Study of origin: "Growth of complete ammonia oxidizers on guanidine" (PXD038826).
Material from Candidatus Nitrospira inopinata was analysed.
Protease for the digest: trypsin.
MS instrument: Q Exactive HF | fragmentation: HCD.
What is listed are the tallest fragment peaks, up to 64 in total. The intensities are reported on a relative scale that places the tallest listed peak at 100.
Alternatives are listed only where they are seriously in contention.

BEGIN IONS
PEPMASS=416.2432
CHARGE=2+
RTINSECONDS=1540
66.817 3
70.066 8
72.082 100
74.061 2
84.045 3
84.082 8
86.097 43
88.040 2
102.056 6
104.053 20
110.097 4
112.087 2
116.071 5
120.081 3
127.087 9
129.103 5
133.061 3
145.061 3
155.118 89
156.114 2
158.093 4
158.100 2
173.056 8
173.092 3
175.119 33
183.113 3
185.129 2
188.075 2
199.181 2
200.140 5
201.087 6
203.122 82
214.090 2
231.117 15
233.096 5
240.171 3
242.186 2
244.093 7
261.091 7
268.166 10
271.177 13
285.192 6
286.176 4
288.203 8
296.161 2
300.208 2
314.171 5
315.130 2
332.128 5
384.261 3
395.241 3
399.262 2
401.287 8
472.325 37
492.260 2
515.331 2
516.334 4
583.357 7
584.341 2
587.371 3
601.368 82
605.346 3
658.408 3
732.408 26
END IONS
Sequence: VMEAILR
ID confidence: 99%
Could also be: none found
Formula: C36H66N10O10S | Monoisotopic mass: 830.4684 Da | Matched intensity: 70% | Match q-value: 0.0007 | From protein: Putative 3-demethylubiquinone-9 3-O-methyltransferase (NITINOP_1530, A0A0S4KT64) | Location: 142-148 | Species: Candidatus Nitrospira | Precursor neutral mass: 830.472 Da | Residues the ladder does not order: none
Interpreted peaks:
175.12 → y1
288.20 → y2
401.29 → y3
472.33 → y4
601.37 → y5
732.41 → y6
231.12 → b2
158.09 → y1-NH3
271.18 → y2-NH3
384.26 → y3-NH3
583.36 → y5-H2O
584.34 → y5-NH3
203.12 → a2
173.09 → internal-EA-CO
185.13 → internal-AI
201.09 → internal-EA
233.10 → internal-ME-CO
261.09 → internal-ME
296.16 → internal-EAI-H2O
314.17 → internal-EAI
332.13 → internal-MEA
72.08 → V immonium
84.05 → E-H2O immonium
86.10 → L/I immonium
102.06 → E immonium
104.05 → M immonium
112.09 → R-NH3 immonium